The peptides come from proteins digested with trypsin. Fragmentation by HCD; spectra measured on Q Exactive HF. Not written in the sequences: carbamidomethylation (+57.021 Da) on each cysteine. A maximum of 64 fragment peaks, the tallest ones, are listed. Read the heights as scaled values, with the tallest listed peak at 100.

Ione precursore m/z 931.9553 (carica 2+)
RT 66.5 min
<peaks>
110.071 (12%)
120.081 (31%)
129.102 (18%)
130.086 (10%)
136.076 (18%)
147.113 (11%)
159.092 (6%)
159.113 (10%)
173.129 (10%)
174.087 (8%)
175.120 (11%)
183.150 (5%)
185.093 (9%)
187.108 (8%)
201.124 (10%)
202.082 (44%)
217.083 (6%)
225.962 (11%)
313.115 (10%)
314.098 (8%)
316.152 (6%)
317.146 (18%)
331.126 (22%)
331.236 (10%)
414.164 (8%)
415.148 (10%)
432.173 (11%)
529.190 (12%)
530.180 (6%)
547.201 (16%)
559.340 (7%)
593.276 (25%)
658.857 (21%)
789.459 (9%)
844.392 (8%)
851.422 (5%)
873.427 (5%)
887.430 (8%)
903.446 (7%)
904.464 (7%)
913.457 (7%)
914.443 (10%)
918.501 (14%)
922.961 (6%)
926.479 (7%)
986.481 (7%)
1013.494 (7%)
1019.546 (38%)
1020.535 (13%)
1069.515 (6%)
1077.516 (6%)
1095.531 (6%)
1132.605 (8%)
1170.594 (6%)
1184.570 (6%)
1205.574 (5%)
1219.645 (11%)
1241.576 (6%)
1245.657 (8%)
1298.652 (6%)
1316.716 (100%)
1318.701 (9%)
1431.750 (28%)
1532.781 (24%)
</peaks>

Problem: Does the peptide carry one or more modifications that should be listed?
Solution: None to report.

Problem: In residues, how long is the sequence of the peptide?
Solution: The peptide has 17 residues.

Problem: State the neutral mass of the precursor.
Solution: Neutral mass = 2 × (m/z − 1.00728) = 1861.896 Da.

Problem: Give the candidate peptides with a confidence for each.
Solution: {"NSETDPSLTEMVEVAIK": "confident"}

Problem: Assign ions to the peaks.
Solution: y1-H2O (129.10), y1-NH3 (130.09), y1 (147.11), int SL-CO (173.13), a2 (174.09), int PS (185.09), int SL (201.12), b2 (202.08), int SE (217.08), b3-H2O (313.12), b3-NH3 (314.10), b3 (331.13), y3 (331.24), b4-H2O (414.16), b4-NH3 (415.15), b4 (432.17), b5-H2O (529.19), b5-NH3 (530.18), b5 (547.20), y5 (559.34), y12^2 (658.86), y7 (789.46), y8 (918.50), precursor-H2O^2 (922.96), y9 (1019.55), y11 (1219.65), y12 (1316.72), y13 (1431.75), y14 (1532.78)

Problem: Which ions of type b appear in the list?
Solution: b2, b3, b4 and b5.

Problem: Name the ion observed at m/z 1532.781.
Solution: m/z 1532.781 is y14: the last 14 residues (TDPSLTEMVEVAIK), charge 1+.

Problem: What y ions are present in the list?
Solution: y1, y3, y5, y7, y8, y9, y11, y12, y13 and y14.

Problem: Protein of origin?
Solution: Alkaline phosphatase (F2P81_013289, A0A6A4SWZ4), residues 327 to 343; the same sequence is also encoded elsewhere (other genes: 2).